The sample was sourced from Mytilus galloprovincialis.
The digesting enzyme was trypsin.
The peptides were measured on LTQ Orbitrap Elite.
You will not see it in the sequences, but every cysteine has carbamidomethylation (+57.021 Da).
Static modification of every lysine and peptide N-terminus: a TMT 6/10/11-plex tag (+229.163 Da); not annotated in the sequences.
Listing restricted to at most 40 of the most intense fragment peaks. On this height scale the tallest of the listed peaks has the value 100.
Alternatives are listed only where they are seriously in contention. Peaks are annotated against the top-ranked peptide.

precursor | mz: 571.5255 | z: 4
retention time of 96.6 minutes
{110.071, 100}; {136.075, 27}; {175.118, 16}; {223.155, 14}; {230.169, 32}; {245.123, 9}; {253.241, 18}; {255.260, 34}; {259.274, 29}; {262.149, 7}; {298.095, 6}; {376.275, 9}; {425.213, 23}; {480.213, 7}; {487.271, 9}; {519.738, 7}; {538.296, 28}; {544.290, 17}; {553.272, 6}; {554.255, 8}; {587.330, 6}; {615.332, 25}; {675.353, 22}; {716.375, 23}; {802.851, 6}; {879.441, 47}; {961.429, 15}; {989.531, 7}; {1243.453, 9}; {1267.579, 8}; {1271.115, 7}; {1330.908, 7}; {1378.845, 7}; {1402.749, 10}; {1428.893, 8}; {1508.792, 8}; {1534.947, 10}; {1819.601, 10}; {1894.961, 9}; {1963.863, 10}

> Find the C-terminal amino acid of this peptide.
Arginine (R)

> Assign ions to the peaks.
{"175.118": "y1", "262.149": "y2", "425.213": "y3", "538.296": "y4", "675.353": "y5", "1267.579": "y10", "487.271": "b2", "544.290": "b3", "615.332": "b4", "716.375": "b5", "879.441": "b6", "245.123": "y2-NH3", "587.330": "a4", "298.095": "int(HC)", "110.071": "imm. H", "136.075": "imm. Y", "230.169": "intact tag"}

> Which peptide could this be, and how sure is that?
EQGATYHCFDAVHIYSR, probability 0.99

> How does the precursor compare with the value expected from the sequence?
Since the calculated m/z is 571.5258, the error works out to -0.5 ppm.

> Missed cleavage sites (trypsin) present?
There are none.

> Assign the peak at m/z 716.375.
It is b5 at m/z 716.375: the first 5 residues (EQGAT), charge 1+.

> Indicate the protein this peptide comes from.
Uncharacterized protein (MGAL_10B075600, A0A8B6DVH4), residues 66 to 82.